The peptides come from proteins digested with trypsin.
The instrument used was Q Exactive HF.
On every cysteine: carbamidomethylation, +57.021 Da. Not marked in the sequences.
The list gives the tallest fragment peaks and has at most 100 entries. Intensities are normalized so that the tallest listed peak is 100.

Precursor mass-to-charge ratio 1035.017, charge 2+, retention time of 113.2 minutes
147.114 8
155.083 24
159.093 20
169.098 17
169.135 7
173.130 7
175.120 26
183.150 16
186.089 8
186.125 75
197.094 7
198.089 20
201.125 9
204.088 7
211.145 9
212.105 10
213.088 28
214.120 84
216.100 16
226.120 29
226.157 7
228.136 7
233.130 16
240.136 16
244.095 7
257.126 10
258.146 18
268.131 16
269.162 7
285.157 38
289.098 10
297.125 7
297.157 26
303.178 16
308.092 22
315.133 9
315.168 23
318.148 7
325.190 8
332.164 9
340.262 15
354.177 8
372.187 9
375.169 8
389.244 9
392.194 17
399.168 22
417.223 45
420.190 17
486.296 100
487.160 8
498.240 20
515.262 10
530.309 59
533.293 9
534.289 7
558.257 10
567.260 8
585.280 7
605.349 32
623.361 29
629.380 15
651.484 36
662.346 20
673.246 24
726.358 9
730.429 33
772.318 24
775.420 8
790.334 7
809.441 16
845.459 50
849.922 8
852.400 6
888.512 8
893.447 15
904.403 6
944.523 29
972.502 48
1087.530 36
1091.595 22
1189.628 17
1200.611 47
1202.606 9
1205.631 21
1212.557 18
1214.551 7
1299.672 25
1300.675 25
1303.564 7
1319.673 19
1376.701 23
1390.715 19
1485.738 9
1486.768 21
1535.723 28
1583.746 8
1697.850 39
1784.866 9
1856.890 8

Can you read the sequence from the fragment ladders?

Precursor m/z 1035.017, charge 2+, neutral mass 2068.019 Da.

y ions, from the C-terminus, starting at water plus a proton (19.018):
y1 147.114: +128.096 = K
y3 389.244: +242.130 = a gap consistent with E + L/I, or K + N
y4 486.296: +97.052 = P
y5 623.361: +137.065 = H
y6 809.441: +186.080 = W
y7 972.502: +163.061 = Y
y8 1087.530: +115.028 = D
y9 1200.611: +113.081 = L/I
y10 1299.672: +99.061 = V
y11 1485.738: +186.066 = W
y(n) 1784.866: +299.128 = a gap (residues unknown)
What is left from the last y ion to MH+: 284.16 = a gap consistent with Q + R

b ladder, starting at 1.007 for a proton, read from the N-terminus:
b2 214.120: +213.113 = a gap consistent with G + R, or N + V
b3 285.157: +71.037 = A
b4 372.187: +87.030 = S
b(n) 1583.746: +1211.559 = a gap (residues unknown)

Between the cleavages of b 372.187 and y 1485.738, by the precursor mass: 212.11 = a gap (residues unknown)

From these steps alone: <213.113>AS<212.11>WVLDYWHP<242.130>K. Each L may be isoleucine.

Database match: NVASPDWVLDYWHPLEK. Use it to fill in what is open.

NV accounts for the 213.113 gap (calc. 213.111).
PD accounts for the 212.11 gap (calc. 212.080).
LE accounts for the 242.130 gap (calc. 242.127).
Peptide mass: 2068.005 Da (calculated).

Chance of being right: 99%
Ions assigned:
147.114	y1
159.093	immonium W
186.125	a2
197.094	b2-NH3
214.120	b2
258.146	y2-H2O
268.131	b3-NH3
285.157	b3
354.177	b4-H2O
372.187	b4
389.244	y3
399.168	PDW internal
486.296	y4
498.240	PDWV internal
534.289	WHPL internal
605.349	y5-H2O
623.361	y5
809.441	y6
852.400	b8-NH3
972.502	y7
1087.530	y8
1200.611	y9
1299.672	y10
1300.675	y10 M+1
1485.738	y11
1583.746	b13
1697.850	y13
1784.866	y14